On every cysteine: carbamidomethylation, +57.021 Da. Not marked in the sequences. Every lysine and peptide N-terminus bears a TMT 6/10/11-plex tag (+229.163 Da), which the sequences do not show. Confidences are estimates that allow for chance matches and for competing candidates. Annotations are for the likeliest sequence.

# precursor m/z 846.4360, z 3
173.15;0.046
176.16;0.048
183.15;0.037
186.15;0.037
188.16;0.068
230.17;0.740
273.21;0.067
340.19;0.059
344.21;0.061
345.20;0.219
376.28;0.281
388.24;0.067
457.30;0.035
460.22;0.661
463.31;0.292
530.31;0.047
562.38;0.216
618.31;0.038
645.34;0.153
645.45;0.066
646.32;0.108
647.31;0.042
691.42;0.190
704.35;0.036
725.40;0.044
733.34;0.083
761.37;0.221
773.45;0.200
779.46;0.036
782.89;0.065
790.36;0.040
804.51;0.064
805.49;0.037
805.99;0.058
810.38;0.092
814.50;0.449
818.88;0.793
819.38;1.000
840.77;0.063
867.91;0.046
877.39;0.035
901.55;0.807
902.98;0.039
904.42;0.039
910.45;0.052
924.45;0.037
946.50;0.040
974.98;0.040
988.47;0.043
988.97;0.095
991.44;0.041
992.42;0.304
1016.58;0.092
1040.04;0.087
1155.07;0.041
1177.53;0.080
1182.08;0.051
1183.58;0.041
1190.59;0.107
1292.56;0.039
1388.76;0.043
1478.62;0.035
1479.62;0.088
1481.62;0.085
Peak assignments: 230.17 cleaved tag, 340.19 internal PIE, 345.20 b1, 376.28 y1, 460.22 b2, 463.31 y2, 530.31 internal DGK, 562.38 y3, 618.31 a3, 645.34 internal DGKD, 691.42 y4, 733.34 b4, 761.37 b10++, 773.45 y10++, 790.36 b5, 804.51 y5, 818.88 b11++, 819.38 b11++ isotope, 840.77 parent-NH3+++, 877.39 b6, 901.55 y6, 902.98 y13++, 946.50 y14++, 988.47 b14++, 988.97 b14++ isotope, 992.42 b7, 1016.58 y7
Possible identities:
  DDWSGSDGKDDPIEVSK, near certain
Elemental formula: C101[13C]12H176N23[15N]3O39; Precursor mass error: -1.6 ppm; Taxon: Mus musculus; Precursor neutral mass: 2536.286 Da

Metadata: Species in the dataset: Homo sapiens and Mus musculus. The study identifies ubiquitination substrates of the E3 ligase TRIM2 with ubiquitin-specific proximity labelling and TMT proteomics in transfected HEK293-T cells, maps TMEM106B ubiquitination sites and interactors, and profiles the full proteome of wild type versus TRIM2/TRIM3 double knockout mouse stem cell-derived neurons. Sample conditions: method: TMT isobaric labelling, high pH reversed-phase fractionation, nanoLC-MS/MS DDA; fraction: fraction 7. enzyme=trypsin. Spectra were acquired by HCD fragmentation.